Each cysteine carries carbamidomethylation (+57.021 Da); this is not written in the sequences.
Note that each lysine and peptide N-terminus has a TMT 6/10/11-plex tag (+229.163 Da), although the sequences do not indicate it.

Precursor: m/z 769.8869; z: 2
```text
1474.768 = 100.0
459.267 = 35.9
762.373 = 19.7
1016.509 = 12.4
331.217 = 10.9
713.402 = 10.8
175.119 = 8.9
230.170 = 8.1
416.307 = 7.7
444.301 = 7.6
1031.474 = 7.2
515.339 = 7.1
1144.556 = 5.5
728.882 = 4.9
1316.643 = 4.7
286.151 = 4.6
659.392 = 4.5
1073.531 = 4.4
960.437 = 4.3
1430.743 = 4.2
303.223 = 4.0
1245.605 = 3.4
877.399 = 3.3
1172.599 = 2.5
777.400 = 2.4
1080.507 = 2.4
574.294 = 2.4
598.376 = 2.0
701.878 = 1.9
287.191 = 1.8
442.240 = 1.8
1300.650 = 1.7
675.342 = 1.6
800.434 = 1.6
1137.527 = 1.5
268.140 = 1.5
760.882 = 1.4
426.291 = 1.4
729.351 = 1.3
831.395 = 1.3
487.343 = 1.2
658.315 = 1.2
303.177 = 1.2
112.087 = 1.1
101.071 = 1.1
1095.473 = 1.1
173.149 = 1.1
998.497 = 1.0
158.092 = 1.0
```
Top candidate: TIAM[+15.9949]DSTDGVQR (0.99)
Molecular formula: C59[13C]4H108N17[15N]O24S | Theoretical neutral mass: 1537.7609 Da | Precursor mass error: -1.1 ppm | Share of listed intensity explained: 59% | Cleavages seen: 11 of 11 | From protein: ATP synthase subunit beta (atpD, P63679) | Position in protein: 58-69 | Organism: Staphylococcus aureus | Measured neutral mass: 1537.759 Da
Matched peaks:
mz,ion
101.071,Q immonium
112.087,R-NH3 immonium
158.092,y1-NH3
175.119,y1
230.170,whole tag
286.151,y2-NH3
303.177,y2
303.223,a1
331.217,b1
416.307,a2
426.291,b2-H2O
442.240,y4-NH3
444.301,b2
459.267,y4
487.343,a3
515.339,b3
574.294,y5
598.376,b4-CH4SO
658.315,y6-NH3
675.342,y6
713.402,b5-CH4SO
760.882,prec-H2O^2
762.373,y7
777.400,b5
800.434,b6-CH4SO
877.399,y8
960.437,y9-CH4SO
1016.509,b8-CH4SO
1031.474,y10-CH4SO
1073.531,b9-CH4SO
1080.507,b8
1095.473,y10
1137.527,b9
1144.556,y11-CH4SO
1172.599,b10-CH4SO
1300.650,b11-CH4SO

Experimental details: The sample was sourced from Staphylococcus aureus. Conditions of this sample: tmt mix: ticagrelor doses and temperatures (2D thermal proteome profiling). Proteins were proteolysed with trypsin. The mass spectrometer used for acquisition was Q Exactive.